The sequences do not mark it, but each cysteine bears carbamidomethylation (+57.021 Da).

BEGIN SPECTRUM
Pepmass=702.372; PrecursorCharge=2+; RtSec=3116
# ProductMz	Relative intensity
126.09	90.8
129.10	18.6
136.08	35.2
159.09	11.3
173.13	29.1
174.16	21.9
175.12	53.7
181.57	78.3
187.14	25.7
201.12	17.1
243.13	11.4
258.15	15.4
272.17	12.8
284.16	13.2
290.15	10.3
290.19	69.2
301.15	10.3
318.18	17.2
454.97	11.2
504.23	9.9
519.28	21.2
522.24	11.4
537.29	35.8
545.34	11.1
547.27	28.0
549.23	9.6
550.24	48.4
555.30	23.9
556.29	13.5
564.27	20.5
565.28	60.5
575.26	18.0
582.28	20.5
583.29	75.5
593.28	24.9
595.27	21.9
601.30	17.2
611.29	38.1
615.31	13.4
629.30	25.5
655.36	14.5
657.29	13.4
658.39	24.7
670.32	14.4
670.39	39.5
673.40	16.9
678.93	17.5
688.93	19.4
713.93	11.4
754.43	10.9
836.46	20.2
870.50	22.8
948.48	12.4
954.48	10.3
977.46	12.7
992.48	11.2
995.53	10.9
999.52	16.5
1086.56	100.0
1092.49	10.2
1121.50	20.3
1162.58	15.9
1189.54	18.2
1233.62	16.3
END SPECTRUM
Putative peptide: K(+42.01)FSYYQK(+42.01)LSR
Certainty: fairly confident
Modified residues: acetylation on K1 and acetylation on K7
Formula: C66H98N16O18
Cleavages seen: 7 of 9
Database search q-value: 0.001
From protein: Putative 2-hydroxyacid dehydrogenase YGL185C (YGL185C, P53100)
Protein's organism: Saccharomyces cerevisiae
Precursor neutral mass: 1402.729 Da
Peak identities: immonium K(ac)-NH3 (126.09), immonium Y (136.08), y1 (175.12), a2 (290.19), b2-NH3 (301.15), b2 (318.18), y4 (545.34), b9++ (615.31), y5 (673.40), y6 (836.46), y7 (999.52), y8 (1086.56), y9 (1233.62)

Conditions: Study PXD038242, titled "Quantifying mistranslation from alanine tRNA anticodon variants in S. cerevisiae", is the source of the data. Organism: Saccharomyces cerevisiae. Sample conditions: material: cells; medium: medium lacking leucine and uracil. Cleaved with trypsin. Run on Orbitrap Eclipse, fragmented with HCD.